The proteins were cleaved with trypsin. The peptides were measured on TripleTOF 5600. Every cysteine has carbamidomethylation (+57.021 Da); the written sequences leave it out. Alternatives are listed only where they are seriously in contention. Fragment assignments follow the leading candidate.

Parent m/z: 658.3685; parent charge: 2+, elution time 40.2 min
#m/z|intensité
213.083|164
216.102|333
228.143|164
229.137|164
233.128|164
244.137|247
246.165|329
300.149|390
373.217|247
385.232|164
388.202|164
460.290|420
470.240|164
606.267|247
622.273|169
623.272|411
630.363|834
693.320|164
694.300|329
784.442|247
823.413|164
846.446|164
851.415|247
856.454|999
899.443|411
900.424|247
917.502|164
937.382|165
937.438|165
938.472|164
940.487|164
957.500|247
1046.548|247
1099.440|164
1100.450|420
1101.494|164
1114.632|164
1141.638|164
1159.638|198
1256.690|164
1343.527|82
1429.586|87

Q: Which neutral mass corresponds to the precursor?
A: Neutral mass = 2 × (m/z − 1.00728) = 1314.722 Da.

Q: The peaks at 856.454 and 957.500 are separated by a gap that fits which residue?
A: The spacing of 101.046 matches threonine (T), whose residue mass is 101.048.

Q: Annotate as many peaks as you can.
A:
y_4 460.29
y_9 917.50
y_10 +E 1046.55
y_11 +L 1159.64
b_8 856.45
b_9 +T 957.50
b_11 +LA 1141.64
b_9-NH3 940.49

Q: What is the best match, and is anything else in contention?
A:
1. RLEALGTDTLAR (99%)

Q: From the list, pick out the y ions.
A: y4, y9, y10 and y11.

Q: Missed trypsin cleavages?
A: n = 1; after R1.

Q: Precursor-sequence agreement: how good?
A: The error is -2.4 ppm relative to the theoretical m/z of 658.3701.

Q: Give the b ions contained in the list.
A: b8, b9 and b11.